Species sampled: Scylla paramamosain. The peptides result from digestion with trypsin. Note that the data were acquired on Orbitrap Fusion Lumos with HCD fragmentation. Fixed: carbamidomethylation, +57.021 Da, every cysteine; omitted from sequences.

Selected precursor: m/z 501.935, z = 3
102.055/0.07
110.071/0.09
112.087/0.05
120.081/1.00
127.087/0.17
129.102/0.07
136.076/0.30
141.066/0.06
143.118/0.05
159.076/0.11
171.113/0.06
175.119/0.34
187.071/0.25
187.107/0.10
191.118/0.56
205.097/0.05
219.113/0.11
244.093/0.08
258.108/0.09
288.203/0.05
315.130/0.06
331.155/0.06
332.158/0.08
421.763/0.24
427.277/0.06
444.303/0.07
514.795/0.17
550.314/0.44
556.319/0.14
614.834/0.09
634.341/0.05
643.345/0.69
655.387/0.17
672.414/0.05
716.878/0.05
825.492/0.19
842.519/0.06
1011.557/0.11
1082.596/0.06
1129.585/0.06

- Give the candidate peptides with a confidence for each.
  AFGEAGEGLVELRR [high]

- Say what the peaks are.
  y1 (175.119), y3 (444.303), y5 (672.414), y7 (842.519), y7 2+ (421.763), y9 2+ (514.795), y10 2+ (550.314), y11 2+ (614.834), y12 2+ (643.345), y13 2+ (716.878), b2 (219.113), y3-NH3 (427.277), y4-NH3 (556.319), y5-NH3 (655.387), y7-NH3 (825.492), y9-NH3 (1011.557), y10-NH3 (1082.596), y12-H2O 2+ (634.341), a2 (191.118), int. GL-CO (143.118), int. GE-CO (159.076), int. GL (171.113), int. GE (187.071), int. FG (205.097), int. GEG (244.093), int. GEA (258.108), int. GEAG (315.130), immonium E (102.055), immonium R-NH3 (112.087), immonium F (120.081)

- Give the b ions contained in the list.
  b2.

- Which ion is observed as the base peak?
  The peak at m/z 120.081 comes from immonium F, that is, the immonium ion of phenylalanine.

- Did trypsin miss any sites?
  1, on the C-terminal side of R13.

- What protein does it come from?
  Prohibitin (O3P69_003783, A0AAW0UET0), residues 230 to 243 (shared; other genes: 1).